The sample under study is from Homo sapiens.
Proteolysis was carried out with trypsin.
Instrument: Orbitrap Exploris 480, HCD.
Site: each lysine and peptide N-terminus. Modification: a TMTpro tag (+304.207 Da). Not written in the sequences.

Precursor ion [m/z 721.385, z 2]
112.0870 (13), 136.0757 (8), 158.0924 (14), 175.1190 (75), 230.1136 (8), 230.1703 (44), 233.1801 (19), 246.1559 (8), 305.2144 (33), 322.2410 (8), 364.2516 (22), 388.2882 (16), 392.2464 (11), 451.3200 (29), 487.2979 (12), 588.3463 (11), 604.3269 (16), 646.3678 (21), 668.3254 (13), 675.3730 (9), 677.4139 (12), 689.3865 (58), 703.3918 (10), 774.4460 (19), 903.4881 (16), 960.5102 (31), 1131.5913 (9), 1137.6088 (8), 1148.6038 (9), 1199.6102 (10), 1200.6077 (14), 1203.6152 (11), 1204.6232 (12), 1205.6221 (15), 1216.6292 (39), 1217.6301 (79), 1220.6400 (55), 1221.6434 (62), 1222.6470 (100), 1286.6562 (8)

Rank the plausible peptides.
  SM(ox)EVSTQLAR, very high

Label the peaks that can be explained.
mz,ion
112.0870,immonium R-17
158.0924,y1-17
175.1190,y1
246.1559,y2
305.2144,intact tag
364.2516,a1
392.2464,b1
487.2979,y4
588.3463,y5
604.3269,b3-64
668.3254,b3
675.3730,y6
689.3865,precursor-64(2+)
703.3918,b4-64
774.4460,y7
903.4881,y8